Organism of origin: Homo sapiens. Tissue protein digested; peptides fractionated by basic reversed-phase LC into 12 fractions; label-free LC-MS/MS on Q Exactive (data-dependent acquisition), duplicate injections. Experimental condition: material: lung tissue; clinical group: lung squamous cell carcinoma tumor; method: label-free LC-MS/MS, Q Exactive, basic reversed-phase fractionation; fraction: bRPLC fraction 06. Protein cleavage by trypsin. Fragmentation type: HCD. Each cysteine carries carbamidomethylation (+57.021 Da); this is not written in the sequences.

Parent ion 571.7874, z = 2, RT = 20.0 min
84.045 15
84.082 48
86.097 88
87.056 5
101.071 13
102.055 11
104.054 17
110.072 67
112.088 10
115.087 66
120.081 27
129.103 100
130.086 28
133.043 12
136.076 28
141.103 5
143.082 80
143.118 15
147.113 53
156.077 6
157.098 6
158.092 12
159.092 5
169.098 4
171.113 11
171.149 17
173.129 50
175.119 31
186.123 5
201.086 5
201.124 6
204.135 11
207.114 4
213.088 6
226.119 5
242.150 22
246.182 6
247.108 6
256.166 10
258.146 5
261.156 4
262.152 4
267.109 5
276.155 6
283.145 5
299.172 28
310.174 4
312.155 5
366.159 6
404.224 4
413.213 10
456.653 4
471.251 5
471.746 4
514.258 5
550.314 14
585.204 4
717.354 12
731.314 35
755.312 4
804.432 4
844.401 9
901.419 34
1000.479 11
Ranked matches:
1. [Carbamyl]-VVGICGTHEK (firm, 99%)
Mods: carbamylation on the N-terminus
Mass error: +4.6 ppm
Backbone bonds with an ion: 8 of 9
Protein match: Prostaglandin reductase 2 (PTGR2, Q8N8N7)
Species: Homo sapiens
Order taken from the database: C5-G6
Peak labels: 147.11 (y1 +K); 276.16 (y2 +E); 413.21 (y3 +H); 514.26 (y4 +T); 731.31 (y6 +CG); 366.16 (y6^2+); 844.40 (y7 +I); 901.42 (y8 +G); 1000.48 (y9 +V); 143.08 (b1 +[Carbamyl]-V); 242.15 (b2 +V); 299.17 (b3 +G); 129.10 (y1-H2O); 130.09 (y1-NH3); 258.15 (y2-H2O); 115.09 (a1); 143.12 (internal GI-CO); 157.10 (internal VG); 171.11 (internal GI); 267.11 (internal HE); 84.05 (immonium E-H2O); 84.08 (immonium K-NH3); 86.10 (immonium L/I); 102.06 (immonium E); 110.07 (immonium H); 133.04 (immonium C(cam))